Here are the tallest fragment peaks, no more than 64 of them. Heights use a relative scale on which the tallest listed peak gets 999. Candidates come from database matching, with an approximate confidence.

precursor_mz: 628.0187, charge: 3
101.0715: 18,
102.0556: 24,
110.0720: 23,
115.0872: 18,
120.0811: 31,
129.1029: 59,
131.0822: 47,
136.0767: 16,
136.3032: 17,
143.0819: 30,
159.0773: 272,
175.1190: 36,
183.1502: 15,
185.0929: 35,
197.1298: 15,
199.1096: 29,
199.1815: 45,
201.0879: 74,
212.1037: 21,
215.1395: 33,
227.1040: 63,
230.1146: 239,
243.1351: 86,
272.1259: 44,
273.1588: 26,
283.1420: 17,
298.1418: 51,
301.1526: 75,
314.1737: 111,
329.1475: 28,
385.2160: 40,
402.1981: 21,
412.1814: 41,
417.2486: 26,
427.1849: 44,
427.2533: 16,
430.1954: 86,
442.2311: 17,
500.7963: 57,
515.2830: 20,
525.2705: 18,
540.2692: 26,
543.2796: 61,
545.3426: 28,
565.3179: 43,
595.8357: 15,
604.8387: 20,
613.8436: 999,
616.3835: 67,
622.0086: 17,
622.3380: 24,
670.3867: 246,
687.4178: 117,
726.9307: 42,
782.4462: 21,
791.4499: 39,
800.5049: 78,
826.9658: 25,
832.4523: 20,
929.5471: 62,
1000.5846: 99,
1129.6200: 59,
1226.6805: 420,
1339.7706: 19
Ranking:
#1 TGAAEIIPEAELAAKLER (99%)
Mods: none
Elemental formula: C82H140N22O28
Calculated monoisotopic mass: 1881.0207 Da
Precursor error: +7.2 ppm
Bond coverage: 15 of 17
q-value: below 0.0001
Source protein: Tyrosine--tRNA ligase (tyrS, A0A8S0XV30)
Position in protein: 70-87
Species: Acididesulfobacillus acetoxydans
Neutral mass: 1881.034 Da
What each peak is: 102.0556 = E immonium, 115.0872 = AA-28 internal, 131.0822 = a2, 143.0819 = AA internal, 159.0773 = b2, 175.1190 = y1, 199.1096 = PE-28 internal, 201.0879 = AE internal, 212.1037 = b3-18, 215.1395 = EI-28 internal, 227.1040 = PE internal, 230.1146 = b3, 243.1351 = EI internal, 272.1259 = AAE internal, 273.1588 = a4, 283.1420 = b4-18, 298.1418 = PEA internal, 301.1526 = b4, 314.1737 = AEI internal, 329.1475 = GAAE internal, 402.1981 = a5, 412.1814 = b5-18, 417.2486 = y3, 427.1849 = PEAE internal, 430.1954 = b5, 500.7963 = y9(2+), 515.2830 = a6, 525.2705 = b6-18, 540.2692 = PEAEL internal, 543.2796 = b6, 545.3426 = y4, 565.3179 = y10(2+), 604.8387 = y11-18(2+), 613.8436 = y11(2+), 616.3835 = y5, 622.0086 = parent-18(3+), 622.3380 = parent-17(3+), 670.3867 = y12(2+), 687.4178 = y6, 726.9307 = y13(2+), 782.4462 = y14-18(2+), 791.4499 = y14(2+), 800.5049 = y7, 826.9658 = y15(2+), 929.5471 = y8, 1000.5846 = y9, 1129.6200 = y10, 1226.6805 = y11, 1339.7706 = y12

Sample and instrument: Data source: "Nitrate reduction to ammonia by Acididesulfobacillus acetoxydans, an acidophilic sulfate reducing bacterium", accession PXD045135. Organism: Acididesulfobacillus acetoxydans. Proteins were subjected to digestion with trypsin. Fragmentation by HCD; spectra measured on Orbitrap Exploris 480.